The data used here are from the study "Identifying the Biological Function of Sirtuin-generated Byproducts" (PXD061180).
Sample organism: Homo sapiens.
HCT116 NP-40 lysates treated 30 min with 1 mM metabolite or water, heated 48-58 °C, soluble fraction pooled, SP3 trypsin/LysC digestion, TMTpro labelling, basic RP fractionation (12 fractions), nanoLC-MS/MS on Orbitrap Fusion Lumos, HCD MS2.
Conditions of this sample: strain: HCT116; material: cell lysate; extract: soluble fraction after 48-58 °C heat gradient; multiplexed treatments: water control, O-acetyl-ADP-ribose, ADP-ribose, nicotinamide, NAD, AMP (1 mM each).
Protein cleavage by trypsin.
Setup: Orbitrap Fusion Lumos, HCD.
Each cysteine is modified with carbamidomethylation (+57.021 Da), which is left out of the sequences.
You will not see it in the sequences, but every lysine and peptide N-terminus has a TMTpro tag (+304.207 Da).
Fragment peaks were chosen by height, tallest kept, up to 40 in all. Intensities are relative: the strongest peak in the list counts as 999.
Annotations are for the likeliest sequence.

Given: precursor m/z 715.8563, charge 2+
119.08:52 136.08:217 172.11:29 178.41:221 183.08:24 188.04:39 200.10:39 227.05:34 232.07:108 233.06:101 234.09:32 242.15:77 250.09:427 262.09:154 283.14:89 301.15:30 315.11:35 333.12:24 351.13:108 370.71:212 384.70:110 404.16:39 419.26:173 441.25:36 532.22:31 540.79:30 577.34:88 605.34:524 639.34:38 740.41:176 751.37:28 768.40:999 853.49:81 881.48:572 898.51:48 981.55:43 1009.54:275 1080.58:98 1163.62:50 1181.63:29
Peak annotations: 768.40 = b3, 881.48 = b4, 605.34 = b2, 250.09 = y2, 1009.54 = b5, 136.08 = imm. Y, 740.41 = a3, 419.26 = b1, 262.09 = internal TC, 232.07 = y2-H2O, 351.13 = y3, 1080.58 = b6, 283.14 = internal QAT-H2O, 577.34 = a2, 853.49 = a4, 242.15 = internal IQ, 1163.62 = b7-H2O, 981.55 = a5, 200.10 = internal QA, 404.16 = y4-H2O, 234.09 = internal TC-CO, 532.22 = y5-H2O, 301.15 = internal QAT, 172.11 = internal QA-CO, 1181.63 = b7, 751.37 = b3-NH3, 333.12 = y3-H2O
Candidates:
1) NWYIQATCA (0.99)
PTMs: only the fixed ones | Precursor mass error: -0.3 ppm | Explained intensity: 82% | Bonds covered: 7 of 8 | Measured neutral mass: 1429.698 Da | Peptide ends: one end was not made by the enzyme